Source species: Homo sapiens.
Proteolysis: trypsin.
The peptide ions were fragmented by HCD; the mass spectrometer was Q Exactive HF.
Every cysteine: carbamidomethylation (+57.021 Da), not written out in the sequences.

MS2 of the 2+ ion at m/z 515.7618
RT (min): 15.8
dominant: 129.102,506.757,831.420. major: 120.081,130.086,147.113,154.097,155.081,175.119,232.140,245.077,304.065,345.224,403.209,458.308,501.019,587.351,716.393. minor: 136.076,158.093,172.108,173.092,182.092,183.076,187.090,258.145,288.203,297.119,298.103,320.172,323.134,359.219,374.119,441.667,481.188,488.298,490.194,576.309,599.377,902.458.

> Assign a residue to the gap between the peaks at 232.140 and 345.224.
They sit 113.084 apart, and that matches leucine or isoleucine (L/I) (residue mass 113.084).

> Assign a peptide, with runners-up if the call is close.
QADEELLGR [confident, 99%]

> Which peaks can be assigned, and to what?
175.12: y1 | 232.14: y2 | 345.22: y3 | 458.31: y4 | 587.35: y5 | 716.39: y6 | 831.42: y7 | 902.46: y8 | 158.09: y1-NH3 | 182.09: b2-H2O | 183.08: b2-NH3 | 297.12: b3-H2O | 298.10: b3-NH3 | 172.11: a2 | 506.76: parent-H2O^2 | 245.08: internal DE | 374.12: internal DEE

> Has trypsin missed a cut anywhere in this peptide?
There are none.